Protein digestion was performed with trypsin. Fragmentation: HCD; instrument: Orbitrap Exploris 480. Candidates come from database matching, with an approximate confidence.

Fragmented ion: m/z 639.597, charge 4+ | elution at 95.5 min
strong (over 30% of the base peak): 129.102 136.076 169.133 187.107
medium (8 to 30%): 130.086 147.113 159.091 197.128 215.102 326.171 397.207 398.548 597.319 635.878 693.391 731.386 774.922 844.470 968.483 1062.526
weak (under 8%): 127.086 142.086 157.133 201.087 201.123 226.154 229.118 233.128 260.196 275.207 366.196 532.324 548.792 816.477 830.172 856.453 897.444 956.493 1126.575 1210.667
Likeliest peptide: M[+15.9949]VRTINLYYN[+0.9840]NRTVQAIVELK
Reliability: very likely, 85%
Formula: C113H187N31O34S | Residues whose order the peaks leave open: M1-N6, N11-E19
Peak labels: y1 147.113; y2 260.196; y11++ 635.878; y12++ 693.391; y13++ 774.922; y14++ 856.453; b6 731.386; b6++ 366.196; b7 844.470; y1-H2O 129.102; y1-NH3 130.086; a7 816.477; imm(Y) 136.076